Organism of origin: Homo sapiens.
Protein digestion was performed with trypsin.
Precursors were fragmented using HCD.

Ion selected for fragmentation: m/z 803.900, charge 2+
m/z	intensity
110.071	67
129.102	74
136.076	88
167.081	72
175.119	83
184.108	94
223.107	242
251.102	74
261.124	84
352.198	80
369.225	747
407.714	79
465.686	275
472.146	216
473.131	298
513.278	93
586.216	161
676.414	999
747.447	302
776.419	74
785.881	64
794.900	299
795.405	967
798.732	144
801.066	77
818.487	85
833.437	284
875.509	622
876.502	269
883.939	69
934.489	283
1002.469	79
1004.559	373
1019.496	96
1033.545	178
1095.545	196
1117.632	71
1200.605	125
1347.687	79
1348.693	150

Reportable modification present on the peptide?
None to report.

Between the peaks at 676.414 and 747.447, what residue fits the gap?
The spacing comes out at 71.033. That corresponds to alanine (A), residue mass 71.037.

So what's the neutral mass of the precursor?
1605.785 Da, calculated as (m/z − 1.00728) × 2.

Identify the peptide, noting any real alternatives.
QMDDLEGAAPPIPPR
Estimated probability: 99%

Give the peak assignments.
175.119 [y1] | 352.198 [y3-NH3] | 369.225 [y3] | 472.146 [b4-H2O] | 473.131 [b4-NH3] | 586.216 [b5-NH3] | 676.414 [y6] | 747.447 [y7] | 794.900 [precursor-H2O++] | 818.487 [y8] | 875.509 [y9] | 1004.559 [y10] | 1117.632 [y11] | 1347.687 [y13]

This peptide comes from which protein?
Disrupted in schizophrenia 1 protein (DISC1, Q9NRI5), residues 721 to 735.

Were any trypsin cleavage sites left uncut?
None present.

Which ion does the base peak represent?
m/z 676.414 is identified as y6, representing the last 6 residues (PPIPPR), charge 1+.